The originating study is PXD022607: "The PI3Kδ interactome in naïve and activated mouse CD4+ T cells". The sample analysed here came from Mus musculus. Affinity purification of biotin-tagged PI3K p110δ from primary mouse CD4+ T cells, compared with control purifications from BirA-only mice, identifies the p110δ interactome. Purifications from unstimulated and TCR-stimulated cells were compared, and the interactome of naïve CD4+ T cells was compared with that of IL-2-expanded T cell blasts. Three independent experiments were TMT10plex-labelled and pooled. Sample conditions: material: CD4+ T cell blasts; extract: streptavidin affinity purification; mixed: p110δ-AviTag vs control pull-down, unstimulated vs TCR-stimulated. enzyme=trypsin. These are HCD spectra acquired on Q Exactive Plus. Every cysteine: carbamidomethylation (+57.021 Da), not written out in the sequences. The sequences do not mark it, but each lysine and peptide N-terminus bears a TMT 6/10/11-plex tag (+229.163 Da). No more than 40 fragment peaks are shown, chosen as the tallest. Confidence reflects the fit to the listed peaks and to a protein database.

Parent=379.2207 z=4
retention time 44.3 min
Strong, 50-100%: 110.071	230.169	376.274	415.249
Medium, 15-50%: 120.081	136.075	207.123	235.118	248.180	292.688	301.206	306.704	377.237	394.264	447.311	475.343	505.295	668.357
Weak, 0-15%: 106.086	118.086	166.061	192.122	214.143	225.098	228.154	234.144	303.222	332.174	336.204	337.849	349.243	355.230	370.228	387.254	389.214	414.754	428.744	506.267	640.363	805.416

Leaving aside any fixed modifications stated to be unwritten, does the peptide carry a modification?
Nope.

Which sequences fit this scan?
{"FQYHPHVK": "99%"}

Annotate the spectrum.
110.071 immonium H; 120.081 immonium F; 136.075 immonium Y; 207.123 int HP-CO; 230.169 whole tag; 235.118 int HP; 306.704 y_3++; 349.243 a_1; 355.230 y_4++; 376.274 y_1; 377.237 b_1; 415.249 y_5-NH3++; 475.343 y_2; 505.295 b_2; 640.363 a_3; 668.357 b_3; 805.416 b_4

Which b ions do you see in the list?
b1, b2, b3 and b4.